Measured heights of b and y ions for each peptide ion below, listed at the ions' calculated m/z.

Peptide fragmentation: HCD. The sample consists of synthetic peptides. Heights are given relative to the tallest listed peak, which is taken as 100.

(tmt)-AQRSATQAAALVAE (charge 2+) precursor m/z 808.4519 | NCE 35
[148.060,4] y1+
[219.098,8] y2+
[318.166,1] y3+
[486.775,6] b7++
[522.293,15] b8++
[557.812,48] b9++
[593.331,100] b10++
[594.323,16] y12++
[649.873,49] b11++
[699.407,11] b12++
[734.925,3] b13++
[972.542,1] b7+
[1043.579,1] b8+
[1114.617,3] b9+
[1185.654,7] b10+
[1187.638,1] y12+
[1298.738,4] b11+

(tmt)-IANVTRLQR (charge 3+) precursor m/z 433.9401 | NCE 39
[175.119,63] y1+
[286.685,3] y4++
[303.178,15] y2+
[337.209,3] y5++
[343.254,40] b1+
[386.743,4] y6++
[414.291,57] b2+
[416.262,34] y3+
[442.779,23] b6++
[443.764,5] y7++
[479.283,28] y8++
[499.321,7] b7++
[528.334,100] b3+
[563.351,19] b8++
[627.403,15] b4+
[673.410,2] y5+
[728.450,4] b5+
[957.559,1] y8+

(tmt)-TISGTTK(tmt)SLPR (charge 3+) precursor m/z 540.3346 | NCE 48
[175.119,77] y1+
[272.172,76] y2+
[331.218,100] b1+
[385.256,19] y3+
[415.276,4] y5++
[444.302,53] b2+
[465.800,6] y6++
[472.288,23] y4+
[531.334,35] b3+
[544.835,5] y8++
[574.358,48] b7++
[588.355,55] b4+
[617.874,38] b8++
[644.893,14] y10++
[674.416,6] b9++
[689.403,23] b5+
[722.942,5] b10++
[790.451,12] b6+
[829.546,3] y5+
[930.593,5] y6+
[1088.662,9] y8+
[1175.695,15] y9+

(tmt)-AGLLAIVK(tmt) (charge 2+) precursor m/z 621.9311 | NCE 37
[301.207,35] b1+
[330.236,3] y4++
[358.229,39] b2+
[376.276,75] y1+
[443.320,33] y6++
[471.313,79] b3+
[475.344,67] y2+
[584.397,75] b4+
[588.428,47] y3+
[655.434,100] b5+
[659.465,68] y4+
[768.518,68] b6+
[772.549,44] y5+
[867.586,34] b7+
[885.633,14] y6+
[942.655,28] y7+

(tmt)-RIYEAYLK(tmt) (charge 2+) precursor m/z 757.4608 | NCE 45
[376.276,100] y1+
[386.271,61] b1+
[396.234,6] b4++
[431.753,4] b5++
[489.360,28] y2+
[499.355,9] b2+
[652.423,16] y3+
[662.419,10] b3+
[723.460,18] y4+
[791.461,34] b4+
[852.503,5] y5+
[862.498,10] b5+
[1015.566,7] y6+
[1025.562,11] b6+
[1138.646,6] b7+

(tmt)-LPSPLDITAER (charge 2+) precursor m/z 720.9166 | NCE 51
[175.119,100] y1+
[304.162,11] y2+
[343.254,63] b1+
[375.199,12] y3+
[440.307,7] b2+
[476.246,15] y4+
[527.339,42] b3+
[589.330,50] y5+
[704.357,10] y6+
[737.476,3] b5+
[817.441,4] y7+
[852.503,16] b6+
[914.494,4] y8+
[1001.526,2] y9+
[1098.579,4] y10+

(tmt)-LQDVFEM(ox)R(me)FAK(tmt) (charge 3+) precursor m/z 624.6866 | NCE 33
[297.694,5] y3++
[343.254,26] b1+
[376.276,25] y1+
[382.753,15] y4++
[447.313,41] y2+
[456.270,78] y5++
[471.313,11] b2+
[586.340,100] b3+
[594.381,66] y3+
[639.839,8] b8++
[643.860,58] y8++
[685.408,38] b4+
[701.374,8] y9++
[765.403,18] y10++
[832.477,24] b5+
[961.519,67] b6+

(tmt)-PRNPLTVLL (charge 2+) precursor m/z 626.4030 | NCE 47
[132.102,13] y1+
[245.186,22] y2+
[344.254,6] y3+
[347.714,82] b4++
[404.256,100] b5++
[454.779,74] b6++
[483.324,23] b2+
[504.314,10] b7++
[597.367,32] b3+
[694.420,8] b4+
[807.504,19] b5+
[908.552,33] b6+
[1007.620,5] b7+

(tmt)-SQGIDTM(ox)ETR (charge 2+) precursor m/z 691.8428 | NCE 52
[175.119,83] y1+
[276.167,100] y2+
[317.202,42] b1+
[405.209,9] y3+
[445.261,29] b2+
[502.282,54] b3+
[615.366,12] b4+
[730.393,26] b5+
[831.441,3] b6+

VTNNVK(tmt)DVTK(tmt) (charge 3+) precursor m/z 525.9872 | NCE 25
[201.123,10] b2+
[315.166,2] b3+
[376.276,20] y1+
[429.209,9] b4+
[443.271,5] b6++
[477.323,100] y2+
[500.785,18] b7++
[524.842,68] y5++
[528.278,7] b5+
[550.319,13] b8++
[574.376,13] y6++
[576.392,10] y3+
[600.843,3] b9++
[631.398,20] y7++
[688.419,39] y8++
[691.419,23] y4+
[738.943,8] y9++